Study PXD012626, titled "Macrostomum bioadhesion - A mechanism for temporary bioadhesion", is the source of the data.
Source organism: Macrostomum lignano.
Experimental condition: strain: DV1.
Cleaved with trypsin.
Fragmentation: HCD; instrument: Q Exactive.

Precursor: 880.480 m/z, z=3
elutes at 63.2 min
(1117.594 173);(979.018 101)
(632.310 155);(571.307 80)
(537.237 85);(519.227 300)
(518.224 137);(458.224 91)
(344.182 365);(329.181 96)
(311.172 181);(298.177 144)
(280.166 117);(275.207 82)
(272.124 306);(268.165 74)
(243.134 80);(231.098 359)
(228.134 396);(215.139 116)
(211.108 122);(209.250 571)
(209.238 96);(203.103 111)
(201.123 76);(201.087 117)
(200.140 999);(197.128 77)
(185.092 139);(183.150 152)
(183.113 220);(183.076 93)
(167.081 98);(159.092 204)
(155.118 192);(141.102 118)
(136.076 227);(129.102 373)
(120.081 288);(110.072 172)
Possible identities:
#1 NLTELLPSIWNQLGPENFANLKK (strong, 90%)
Molecular formula: C121H191N31O35 | Calculated monoisotopic mass: 2638.4119 Da | Intensity explained: 48% | Stretches of unproven order: N1-L2, L6-L13, G14-L21
Annotated peaks: 200.140 [a2]; 228.134 [b2]; 129.102 [y1-H2O]; 344.182 [internal LTE]; 120.081 [immonium F]; 159.092 [immonium W]; 311.172 [b3-H2O]; 1117.594 [y10]; 298.177 [internal LPS]; 211.108 [b2-NH3]; 280.166 [internal LPS-H2O]; 329.181 [b3]; 458.224 [b4]; 275.207 [y2]; 571.307 [b5]; 268.165 [internal LGP]